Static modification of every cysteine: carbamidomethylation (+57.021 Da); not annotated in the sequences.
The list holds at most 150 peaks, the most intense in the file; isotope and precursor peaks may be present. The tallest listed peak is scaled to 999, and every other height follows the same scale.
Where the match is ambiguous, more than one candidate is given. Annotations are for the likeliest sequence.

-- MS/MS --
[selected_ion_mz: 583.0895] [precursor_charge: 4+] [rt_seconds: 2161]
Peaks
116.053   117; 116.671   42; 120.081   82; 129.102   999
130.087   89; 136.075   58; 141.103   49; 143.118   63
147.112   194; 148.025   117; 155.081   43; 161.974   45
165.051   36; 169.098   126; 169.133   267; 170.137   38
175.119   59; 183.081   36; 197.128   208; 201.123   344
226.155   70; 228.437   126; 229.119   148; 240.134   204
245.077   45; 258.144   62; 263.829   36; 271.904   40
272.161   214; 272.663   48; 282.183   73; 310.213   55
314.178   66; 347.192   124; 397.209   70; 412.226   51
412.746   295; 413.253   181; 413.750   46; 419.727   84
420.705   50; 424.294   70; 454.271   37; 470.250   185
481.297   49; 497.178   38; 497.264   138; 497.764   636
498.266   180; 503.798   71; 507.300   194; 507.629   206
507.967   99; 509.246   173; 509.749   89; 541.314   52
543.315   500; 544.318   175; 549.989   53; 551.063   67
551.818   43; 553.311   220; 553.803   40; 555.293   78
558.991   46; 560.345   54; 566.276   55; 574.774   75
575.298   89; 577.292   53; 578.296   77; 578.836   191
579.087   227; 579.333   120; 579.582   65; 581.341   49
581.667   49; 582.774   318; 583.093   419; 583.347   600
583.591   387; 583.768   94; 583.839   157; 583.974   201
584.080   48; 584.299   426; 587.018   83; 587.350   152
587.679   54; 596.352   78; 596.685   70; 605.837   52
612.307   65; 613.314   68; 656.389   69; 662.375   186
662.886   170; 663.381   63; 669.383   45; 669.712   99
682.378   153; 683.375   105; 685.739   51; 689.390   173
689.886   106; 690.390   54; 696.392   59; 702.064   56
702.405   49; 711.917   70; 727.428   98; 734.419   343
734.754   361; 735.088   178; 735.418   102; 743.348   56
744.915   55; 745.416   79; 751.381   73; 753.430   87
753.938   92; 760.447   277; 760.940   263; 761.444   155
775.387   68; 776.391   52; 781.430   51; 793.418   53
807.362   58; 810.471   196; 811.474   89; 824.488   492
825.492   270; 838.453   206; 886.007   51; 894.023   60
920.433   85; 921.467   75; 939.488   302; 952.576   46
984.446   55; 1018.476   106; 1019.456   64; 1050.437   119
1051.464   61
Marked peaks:
y1-H2O: 129.102
y1-NH3: 130.087
y1: 147.112
b2: 226.155
y2-H2O: 258.144
y5^2: 272.161
y5^2 iso1: 272.663
int(PAI): 282.183
int(PVI): 310.213
y3: 347.192
int(PVAE): 397.209
y8^2: 412.746
b4: 424.294
b8^2: 454.271
b9^2: 503.798
y14^3: 507.300
y10^2: 541.314
y5: 543.315
y5 iso1: 544.318
y15^3: 549.989
y20^4: 551.063
b10^2: 560.345
prec-NH3^4: 578.836
prec-NH3^4 iso1: 579.087
prec-NH3^4 iso2: 579.333
prec-NH3^4 iso3: 579.582
prec^4: 583.093
prec^4 iso1: 583.347
b16^3: 596.352
b16^3 iso1: 596.685
y11^2: 605.837
y6: 656.389
y12^2: 662.375
b6: 682.378
b12^2: 689.390
b12^2 iso1: 689.886
b12^2 iso2: 690.390
int(PVIEEK): 696.392
y19^3: 702.064
y19^3 iso1: 702.405
y13^2: 711.917
y7: 727.428
y20^3: 734.419
y20^3 iso1: 734.754
y20^3 iso2: 735.088
y20^3 iso3: 735.418
b13-NH3^2: 744.915
b13-NH3^2 iso1: 745.416
b13^2: 753.430
b13^2 iso1: 753.938
y14^2: 760.447
b7: 810.471
b7 iso1: 811.474
y8: 824.488
y8 iso1: 825.492
b16^2: 894.023
y9: 952.576
Match: KPVVEEKPVIEEKPAIPVAEK
Confidence: 99%
Modifications: none
Monoisotopic mass: 2328.3304 Da
Mass error: -0.7 ppm
Explained intensity: 48%
Backbone bonds with an ion: 16 of 20
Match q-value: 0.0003
Precursor neutral mass: 2328.329 Da

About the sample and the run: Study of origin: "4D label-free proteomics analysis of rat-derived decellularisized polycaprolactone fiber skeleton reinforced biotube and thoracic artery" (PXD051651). Sample: Rattus norvegicus. Experimental condition: material: decellularized polycaprolactone fiber reinforced biotube. Digestion of the proteins employed trypsin. Which instrument and fragmentation? Orbitrap Fusion and HCD.